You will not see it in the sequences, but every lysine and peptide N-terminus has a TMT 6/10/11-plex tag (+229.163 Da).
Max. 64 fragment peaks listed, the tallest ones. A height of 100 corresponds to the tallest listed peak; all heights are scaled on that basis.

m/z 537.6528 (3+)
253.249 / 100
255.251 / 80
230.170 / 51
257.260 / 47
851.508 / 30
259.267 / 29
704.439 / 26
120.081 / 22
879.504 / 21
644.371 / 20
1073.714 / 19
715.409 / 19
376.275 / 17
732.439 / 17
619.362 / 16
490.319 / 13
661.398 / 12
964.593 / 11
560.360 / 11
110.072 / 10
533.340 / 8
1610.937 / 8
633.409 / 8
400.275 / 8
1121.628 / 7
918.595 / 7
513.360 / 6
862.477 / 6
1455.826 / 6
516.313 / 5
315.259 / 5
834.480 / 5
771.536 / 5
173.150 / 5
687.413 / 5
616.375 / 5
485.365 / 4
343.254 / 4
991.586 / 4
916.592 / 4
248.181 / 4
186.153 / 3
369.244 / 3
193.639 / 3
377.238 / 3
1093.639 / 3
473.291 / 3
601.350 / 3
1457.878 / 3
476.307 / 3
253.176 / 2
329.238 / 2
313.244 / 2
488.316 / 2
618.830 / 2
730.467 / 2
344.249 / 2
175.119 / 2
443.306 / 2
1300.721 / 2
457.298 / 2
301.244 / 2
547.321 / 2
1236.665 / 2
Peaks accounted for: 376.28 y1+ +K; 490.32 y2+ +N; 619.36 y3+ +E; 193.64 b1++ +R; 533.34 b2+ +F; 661.40 b3+ +Q; 732.44 b4+ +A; 879.50 b5+ +F; 1121.63 b7+ +LE; 473.29 y2-NH3+; 601.35 y3-H2O+; 516.31 b2-NH3+; 644.37 b3-NH3+; 715.41 b4-NH3+; 862.48 b5-NH3+; 633.41 a3+; 704.44 a4+; 851.51 a5+; 1093.64 a7+; 1610.94 prec+; 120.08 imm F; 230.17 intact tag
Candidate peptides: {"RFQAFLENK": "very high"}
PTMs: only the fixed ones
Formula: C69[13C]8H121N17[15N]2O18
Error: +1.2 ppm
Intensity explained: 43%
Cleavages seen: 8 of 8
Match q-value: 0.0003
Neutral mass: 1609.937 Da
Residues the ladder does not order: none

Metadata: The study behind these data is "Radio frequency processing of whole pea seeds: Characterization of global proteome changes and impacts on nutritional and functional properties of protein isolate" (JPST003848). The sample was prepared from Lathyrus oleraceus subsp. oleraceus. Proteolysis: trypsin. Instrument for these spectra: Q Exactive.